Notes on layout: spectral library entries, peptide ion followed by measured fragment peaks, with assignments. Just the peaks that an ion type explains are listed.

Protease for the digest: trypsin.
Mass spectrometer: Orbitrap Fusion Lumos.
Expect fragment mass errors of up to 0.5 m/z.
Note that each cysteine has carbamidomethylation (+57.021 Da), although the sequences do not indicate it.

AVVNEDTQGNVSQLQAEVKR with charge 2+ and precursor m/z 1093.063
    143.2 <47.1%> a2
    171.1 <81.3%> b2
    175.1 <83.0%> y1
    242.2 <12.6%> a3
    270.1 <38.3%> b3
    286.2 <12.5%> y2-17
    303.3 <50.4%> y2
    384.2 <25.4%> b4
    402.4 <68.7%> y3
    403.4 <15.8%> y3 iso1
    496.3 <29.6%> b5-17
    531.3 <23.0%> y4
    602.3 <62.5%> y5
    603.2 <19.7%> y5 iso1
    628.3 <18.2%> b6
    712.3 <30.4%> b7-17
    730.4 <100.0%> y6
    731.3 <43.5%> y6 iso1
    840.4 <14.0%> b8-17
    843.4 <31.9%> y7
    897.3 <21.0%> b9-17
    914.4 <12.0%> b9
    971.5 <19.0%> y8
    1058.6 <12.7%> y9
    1059.6 <4.6%> y9 iso1
    1157.6 <7.5%> y10
    1328.6 <6.6%> y12
    1456.8 <6.1%> y13
    1457.9 <4.9%> y13 iso1
    1673.0 <4.5%> y15
ID confidence: 0.99

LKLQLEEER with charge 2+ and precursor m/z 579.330
    175.1 <11.2%> y1
    224.2 <2.9%> b2-18
    225.2 <6.5%> b2-17
    242.2 <34.3%> b2
    287.2 <2.3%> y2-17
    304.2 <19.3%> y2
    337.2 <6.7%> b3-18
    355.2 <15.4%> b3
    433.2 <9.6%> y3
    466.3 <3.3%> b4-17
    483.2 <2.7%> b4
    522.8 <33.3%> y8^2
    544.2 <2.4%> y4-18
    562.3 <16.8%> y4
    570.5 <3.2%> p-18^2
    596.5 <1.3%> b5
    675.3 <38.7%> y5
    785.3 <11.7%> y6-18
    786.4 <11.9%> y6-17
    803.4 <59.2%> y6
    804.4 <1.1%> y6 iso1
    899.4 <3.1%> y7-17
    916.5 <100.0%> y7
    917.6 <3.0%> y7 iso1
ID confidence: 0.99